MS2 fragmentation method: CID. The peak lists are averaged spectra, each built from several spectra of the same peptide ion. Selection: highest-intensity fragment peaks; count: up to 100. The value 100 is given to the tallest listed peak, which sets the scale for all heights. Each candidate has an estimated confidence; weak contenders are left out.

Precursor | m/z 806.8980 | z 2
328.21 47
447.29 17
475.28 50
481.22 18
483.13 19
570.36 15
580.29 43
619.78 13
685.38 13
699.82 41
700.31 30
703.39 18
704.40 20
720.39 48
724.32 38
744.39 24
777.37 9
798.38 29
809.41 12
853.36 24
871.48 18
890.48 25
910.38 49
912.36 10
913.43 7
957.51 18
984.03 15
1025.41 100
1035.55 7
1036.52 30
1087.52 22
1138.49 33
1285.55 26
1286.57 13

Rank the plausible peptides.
{"TLLFLDGEDSSM[Oxidation]LR": "confident, 99%"}

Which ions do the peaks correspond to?
1025.41 -> y9+; 475.28 -> b4+; 910.38 -> y8+; 328.21 -> b3+; 699.82 -> y12++; 724.32 -> y6+; 1138.49 -> y10+; 700.31 -> y12++ isotope; 1285.55 -> y11+; 853.36 -> y7+; 703.39 -> b6+; 447.29 -> a4+; 570.36 -> b5-H2O+; 685.38 -> b6-H2O+; 1286.57 -> y11+ isotope

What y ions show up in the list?
y6, y7, y8, y9, y10, y11 and y12.